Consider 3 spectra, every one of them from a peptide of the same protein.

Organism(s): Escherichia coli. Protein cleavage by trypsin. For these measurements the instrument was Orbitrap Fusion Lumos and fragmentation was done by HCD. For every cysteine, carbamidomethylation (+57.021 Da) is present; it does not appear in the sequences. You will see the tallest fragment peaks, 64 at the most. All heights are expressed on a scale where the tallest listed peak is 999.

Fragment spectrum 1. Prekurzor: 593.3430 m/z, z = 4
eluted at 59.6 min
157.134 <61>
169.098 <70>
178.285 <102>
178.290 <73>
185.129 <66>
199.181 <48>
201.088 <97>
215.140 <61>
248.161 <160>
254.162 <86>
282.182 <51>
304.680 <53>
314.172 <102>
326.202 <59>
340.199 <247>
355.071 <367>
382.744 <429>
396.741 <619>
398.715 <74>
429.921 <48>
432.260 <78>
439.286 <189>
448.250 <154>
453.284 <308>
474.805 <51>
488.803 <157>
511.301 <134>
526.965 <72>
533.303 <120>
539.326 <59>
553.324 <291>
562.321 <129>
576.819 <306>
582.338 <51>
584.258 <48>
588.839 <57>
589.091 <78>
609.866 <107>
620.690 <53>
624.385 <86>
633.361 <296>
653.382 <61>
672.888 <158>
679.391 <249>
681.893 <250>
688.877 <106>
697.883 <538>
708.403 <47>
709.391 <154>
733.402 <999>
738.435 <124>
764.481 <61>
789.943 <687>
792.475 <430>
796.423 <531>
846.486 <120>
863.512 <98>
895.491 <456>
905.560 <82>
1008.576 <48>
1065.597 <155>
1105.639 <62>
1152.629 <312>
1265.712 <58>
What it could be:
  RPKEPAILAEISGIVSFGKETK, 99%
Peak assignments: 157.134 is internal AI-CO; 169.098 is internal PA; 185.129 is internal AI; 201.088 is internal AE; 248.161 is y(2); 254.162 is b(2); 282.182 is internal PAI; 304.680 is b(5)++; 314.172 is internal LAE; 326.202 is b(9)+++; 340.199 is b(6)++; 396.741 is b(7)++; 398.715 is y(7)++; 448.250 is y(8)++; 453.284 is b(8)++; 488.803 is b(9)++; 511.301 is b(4); 526.965 is y(15)+++; 533.303 is y(10)++; 553.324 is b(10)++; 562.321 is y(5); 576.819 is y(11)++; 588.839 is p-H2O++++; 589.091 is p-NH3++++; 609.866 is b(11)++; 620.690 is y(18)+++; 633.361 is y(12)++; 653.382 is b(12)++; 672.888 is b(13)-H2O++; 679.391 is b(6); 681.893 is b(13)++; 688.877 is y(13)-H2O++; 697.883 is y(13)++; 708.403 is b(20)+++; 709.391 is y(6); 733.402 is y(14)++; 738.435 is b(14)++; 764.481 is a(7); 789.943 is y(15)++; 792.475 is b(7); 796.423 is y(7); 846.486 is y(16)++; 895.491 is y(8); 905.560 is b(8); 1008.576 is y(9); 1065.597 is y(10); 1105.639 is b(10); 1152.629 is y(11); 1265.712 is y(12)

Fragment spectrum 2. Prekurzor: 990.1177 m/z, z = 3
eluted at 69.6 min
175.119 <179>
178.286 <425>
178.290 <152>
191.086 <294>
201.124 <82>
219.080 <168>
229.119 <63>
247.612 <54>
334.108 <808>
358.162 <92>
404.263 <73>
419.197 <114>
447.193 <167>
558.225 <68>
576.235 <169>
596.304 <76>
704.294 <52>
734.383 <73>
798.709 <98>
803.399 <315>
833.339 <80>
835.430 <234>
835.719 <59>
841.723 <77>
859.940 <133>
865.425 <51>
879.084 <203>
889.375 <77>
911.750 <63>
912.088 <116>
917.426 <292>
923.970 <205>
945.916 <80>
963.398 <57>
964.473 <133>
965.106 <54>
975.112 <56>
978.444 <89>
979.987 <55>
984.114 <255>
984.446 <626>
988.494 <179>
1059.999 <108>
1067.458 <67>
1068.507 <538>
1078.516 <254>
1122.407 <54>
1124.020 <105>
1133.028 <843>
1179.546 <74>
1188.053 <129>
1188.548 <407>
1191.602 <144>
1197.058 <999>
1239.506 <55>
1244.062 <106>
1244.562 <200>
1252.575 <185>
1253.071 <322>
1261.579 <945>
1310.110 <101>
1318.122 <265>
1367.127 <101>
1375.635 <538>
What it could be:
  SMDLEQECEQLREELNETNSETKR, 99%
Peak assignments: 175.119 is y(1); 191.086 is a(2); 201.124 is internal DL-CO; 219.080 is b(2); 229.119 is internal DL; 334.108 is b(3); 358.162 is internal DLE; 404.263 is y(3); 419.197 is a(4); 447.193 is b(4); 558.225 is b(5)-H2O; 576.235 is b(5); 596.304 is y(10)++; 704.294 is b(6); 734.383 is y(6); 803.399 is y(13)++; 833.339 is b(7); 835.430 is y(7); 859.940 is y(14)++; 879.084 is y(21)+++; 889.375 is b(14)++; 917.426 is y(22)+++; 923.970 is y(15)++; 945.916 is b(15)++; 964.473 is y(8); 984.114 is p-H2O+++; 984.446 is p-NH3+++; 988.494 is y(16)++; 1059.999 is y(17)-NH3++; 1067.458 is b(17)++; 1068.507 is y(17)++; 1078.516 is y(9); 1122.407 is b(9); 1124.020 is y(18)-H2O++; 1133.028 is y(18)++; 1188.053 is y(19)-H2O++; 1188.548 is y(19)-NH3++; 1191.602 is y(10); 1197.058 is y(19)++; 1252.575 is y(20)-H2O++; 1253.071 is y(20)-NH3++; 1261.579 is y(20)++; 1318.122 is y(21)++; 1367.127 is y(22)-NH3++; 1375.635 is y(22)++

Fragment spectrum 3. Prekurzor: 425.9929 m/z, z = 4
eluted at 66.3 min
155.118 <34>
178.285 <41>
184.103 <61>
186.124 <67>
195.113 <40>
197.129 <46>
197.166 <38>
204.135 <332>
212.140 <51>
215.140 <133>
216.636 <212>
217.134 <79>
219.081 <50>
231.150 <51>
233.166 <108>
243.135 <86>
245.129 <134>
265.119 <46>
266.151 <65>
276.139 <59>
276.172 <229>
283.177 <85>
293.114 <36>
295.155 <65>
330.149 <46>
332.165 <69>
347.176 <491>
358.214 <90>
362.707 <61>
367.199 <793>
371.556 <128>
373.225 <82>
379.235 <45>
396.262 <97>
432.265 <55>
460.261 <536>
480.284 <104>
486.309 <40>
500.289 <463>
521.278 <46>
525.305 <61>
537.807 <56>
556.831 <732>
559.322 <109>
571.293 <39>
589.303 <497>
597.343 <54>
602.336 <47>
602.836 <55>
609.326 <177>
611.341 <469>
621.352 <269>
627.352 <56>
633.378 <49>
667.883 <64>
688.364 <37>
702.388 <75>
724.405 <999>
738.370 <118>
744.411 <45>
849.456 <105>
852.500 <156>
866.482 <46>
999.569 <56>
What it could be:
  KM(+15.99)ALELFKPFIYGK, 99%
Peak assignments: 184.103 is y(3)++; 186.124 is y(2)-H2O; 204.135 is y(2); 212.140 is b(2)-CH4SO; 215.140 is internal LE-CO; 217.134 is internal PF-CO; 219.081 is internal M(+15.99)A; 243.135 is internal LE; 245.129 is internal PF; 276.139 is b(2); 276.172 is internal FK; 283.177 is b(3)-CH4SO; 295.155 is b(5)++; 330.149 is b(3)-NH3; 332.165 is internal M(+15.99)AL; 347.176 is b(3); 358.214 is internal PFI; 362.707 is y(6)++; 367.199 is y(3); 371.556 is y(9)+++; 373.225 is internal FKP; 396.262 is b(4)-CH4SO; 432.265 is a(4); 460.261 is b(4); 480.284 is y(4); 486.309 is internal LFKP; 500.289 is y(8)++; 521.278 is internal PFIY; 525.305 is b(5)-CH4SO; 537.807 is b(9)++; 556.831 is y(9)++; 571.293 is b(5)-H2O; 589.303 is b(5); 602.336 is b(10)-H2O++; 602.836 is b(10)-H2O++ isotope; 611.341 is b(10)++; 621.352 is y(10)++; 627.352 is y(5); 667.883 is b(11)++; 702.388 is b(6); 724.405 is y(6); 849.456 is b(7); 852.500 is y(7); 999.569 is y(8)

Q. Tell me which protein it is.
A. DNA-directed RNA polymerase subunit beta' (rpoC, P0A8T8).

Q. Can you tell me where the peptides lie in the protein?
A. SMDLEQECEQLREELNETNSETKR (191-214), KMALELFKPFIYGK (371-384), RPKEPAILAEISGIVSFGKETK (1149-1170).

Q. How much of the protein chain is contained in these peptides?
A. The coverage comes to 60 of 1407 residues, or 4%.